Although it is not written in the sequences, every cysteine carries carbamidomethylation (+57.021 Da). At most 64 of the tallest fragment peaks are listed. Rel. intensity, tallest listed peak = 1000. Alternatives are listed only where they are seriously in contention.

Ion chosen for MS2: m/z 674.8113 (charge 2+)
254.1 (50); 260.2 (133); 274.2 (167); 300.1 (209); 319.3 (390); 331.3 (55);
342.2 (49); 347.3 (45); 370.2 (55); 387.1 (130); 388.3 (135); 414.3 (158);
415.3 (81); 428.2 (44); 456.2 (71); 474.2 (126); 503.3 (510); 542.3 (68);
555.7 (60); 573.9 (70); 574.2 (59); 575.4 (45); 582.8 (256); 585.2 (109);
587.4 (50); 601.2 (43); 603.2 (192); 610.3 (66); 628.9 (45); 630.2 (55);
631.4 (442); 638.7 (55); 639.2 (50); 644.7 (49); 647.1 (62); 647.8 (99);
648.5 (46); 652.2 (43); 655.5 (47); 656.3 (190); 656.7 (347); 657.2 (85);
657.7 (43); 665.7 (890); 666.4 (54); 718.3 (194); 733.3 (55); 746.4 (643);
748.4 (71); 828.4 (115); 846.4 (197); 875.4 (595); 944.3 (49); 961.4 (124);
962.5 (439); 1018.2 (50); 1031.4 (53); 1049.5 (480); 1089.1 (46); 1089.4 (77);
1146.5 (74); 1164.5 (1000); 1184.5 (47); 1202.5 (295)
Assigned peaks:
260.2 y2 +LK
388.3 y3 +Q
503.3 y4 +D
631.4 y6 +GA
746.4 y7 +D
875.4 y8 +E
962.5 y9 +S
1049.5 y10 +S
1164.5 y11 +D
582.8 y11++
300.1 b3 +AID
387.1 b4 +S
474.2 b5 +S
603.2 b6 +E
718.3 b7 +D
846.4 b9 +GA
961.4 b10 +D
1089.4 b11 +Q
1202.5 b12 +L
1146.5 y11-H2O
456.2 b5-H2O
585.2 b6-H2O
828.4 b9-H2O
1184.5 b12-H2O
665.7 precursor-H2O++
Candidate sequences: {"AIDSSEDGADQLK": 0.99}
Mods: none | Calculated monoisotopic mass: 1347.6154 Da | Error: -5.5 ppm | Bond coverage: 10 of 12 | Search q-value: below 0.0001 | Taxon: Prymnesium parvum | Precursor neutral mass: 1347.608 Da

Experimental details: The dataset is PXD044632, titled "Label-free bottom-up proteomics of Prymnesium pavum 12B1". Biological source: Prymnesium parvum. Lyophilized cells lysed in urea/SDS buffer, sonicated, reduced (DTT), alkylated (IAA), trypsin digested; nanoLC C18 (150 mm) 183-min gradient, Orbitrap Fusion positive mode, data-dependent HCD with ion-trap MS2. Sample conditions: strain: 12B1; material: lyophilized cell pellet; extract: tryptic peptides (urea/SDS lysate). Protein cleavage by trypsin. MS/MS on Orbitrap Fusion, fragmentation by CID. Fragment tolerance: 0.5 m/z.